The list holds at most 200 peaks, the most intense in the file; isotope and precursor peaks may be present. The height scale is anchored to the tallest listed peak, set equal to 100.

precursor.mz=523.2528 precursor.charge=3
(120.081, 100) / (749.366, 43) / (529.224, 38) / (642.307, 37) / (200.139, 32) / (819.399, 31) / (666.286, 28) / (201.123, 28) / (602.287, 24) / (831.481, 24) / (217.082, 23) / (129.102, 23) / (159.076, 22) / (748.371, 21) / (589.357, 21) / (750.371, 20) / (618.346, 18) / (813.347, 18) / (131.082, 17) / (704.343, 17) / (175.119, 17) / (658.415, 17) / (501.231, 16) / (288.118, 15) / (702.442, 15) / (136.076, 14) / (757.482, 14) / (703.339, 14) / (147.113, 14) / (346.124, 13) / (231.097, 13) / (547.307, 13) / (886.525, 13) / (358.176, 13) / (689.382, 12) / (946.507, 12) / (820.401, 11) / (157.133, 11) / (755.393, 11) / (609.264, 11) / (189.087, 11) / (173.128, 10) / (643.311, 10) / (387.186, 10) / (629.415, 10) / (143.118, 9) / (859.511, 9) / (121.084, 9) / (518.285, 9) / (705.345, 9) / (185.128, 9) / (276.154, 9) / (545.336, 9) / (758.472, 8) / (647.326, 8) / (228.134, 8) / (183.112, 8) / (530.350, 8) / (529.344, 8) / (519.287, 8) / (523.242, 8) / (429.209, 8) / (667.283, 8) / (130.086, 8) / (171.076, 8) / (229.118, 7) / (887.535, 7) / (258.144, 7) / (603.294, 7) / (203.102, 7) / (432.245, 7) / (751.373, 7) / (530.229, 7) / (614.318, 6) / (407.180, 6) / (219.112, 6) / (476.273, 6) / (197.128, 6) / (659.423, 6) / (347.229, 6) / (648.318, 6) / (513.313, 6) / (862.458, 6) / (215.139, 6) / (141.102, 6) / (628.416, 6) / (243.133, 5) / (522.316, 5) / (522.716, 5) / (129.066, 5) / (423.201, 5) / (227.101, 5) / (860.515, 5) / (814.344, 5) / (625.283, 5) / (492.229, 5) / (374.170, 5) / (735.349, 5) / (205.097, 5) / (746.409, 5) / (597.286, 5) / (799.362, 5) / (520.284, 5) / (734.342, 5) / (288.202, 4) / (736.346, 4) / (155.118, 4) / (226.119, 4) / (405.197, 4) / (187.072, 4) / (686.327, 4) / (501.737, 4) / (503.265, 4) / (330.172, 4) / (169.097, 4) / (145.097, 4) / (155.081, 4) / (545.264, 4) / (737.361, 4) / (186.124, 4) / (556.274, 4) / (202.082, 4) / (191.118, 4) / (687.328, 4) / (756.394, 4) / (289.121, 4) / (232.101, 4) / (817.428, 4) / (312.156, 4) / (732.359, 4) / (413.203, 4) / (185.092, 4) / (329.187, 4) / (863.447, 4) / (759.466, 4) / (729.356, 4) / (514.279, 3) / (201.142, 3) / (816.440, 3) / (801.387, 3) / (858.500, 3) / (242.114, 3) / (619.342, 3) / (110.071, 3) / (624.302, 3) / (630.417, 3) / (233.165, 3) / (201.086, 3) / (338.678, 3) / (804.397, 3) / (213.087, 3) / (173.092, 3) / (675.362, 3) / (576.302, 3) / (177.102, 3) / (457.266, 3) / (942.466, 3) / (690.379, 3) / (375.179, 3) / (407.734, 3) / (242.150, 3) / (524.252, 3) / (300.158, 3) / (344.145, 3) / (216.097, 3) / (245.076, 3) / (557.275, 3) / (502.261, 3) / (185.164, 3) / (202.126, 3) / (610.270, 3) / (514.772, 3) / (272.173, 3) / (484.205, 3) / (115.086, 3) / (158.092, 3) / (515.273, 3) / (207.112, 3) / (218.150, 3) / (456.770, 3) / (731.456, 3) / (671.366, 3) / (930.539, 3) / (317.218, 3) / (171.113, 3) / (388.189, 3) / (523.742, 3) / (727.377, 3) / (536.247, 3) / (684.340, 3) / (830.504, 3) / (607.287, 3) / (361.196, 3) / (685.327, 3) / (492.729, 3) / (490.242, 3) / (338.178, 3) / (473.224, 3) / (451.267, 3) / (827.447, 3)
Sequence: (+57.02)-SPTGEIIFGGETM(+15.99)R
P(correct): 0.70
Other possibilities: nothing close
Labelled peaks: 120.081: imm F, 121.084: imm F iso1, 158.092: y1-17, 175.119: y1, 242.114: b2, 288.118: internal-TGE, 289.121: internal-TGE iso1, 375.179: y7-64^2+, 407.180: y7^2+, 423.201: y3, 501.231: a5, 529.224: b5, 530.229: b5 iso1, 545.264: y5-64, 602.287: y6-64, 603.294: y6-64 iso1, 609.264: y5, 610.270: y5 iso1, 624.302: b6-18, 642.307: b6, 643.311: b6 iso1, 666.286: y6, 667.283: y6 iso1, 703.339: y13-18^2+, 755.393: b7, 756.394: b7 iso1, 813.347: y7, 814.344: y7 iso1

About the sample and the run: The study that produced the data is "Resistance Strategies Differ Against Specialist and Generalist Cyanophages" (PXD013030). Recorded for this sample: organism: Synechococcus; treatment: uninfected. Enzymatic digestion was performed using trypsin. The fragmentation method was HCD, and the measurements were made on Q Exactive.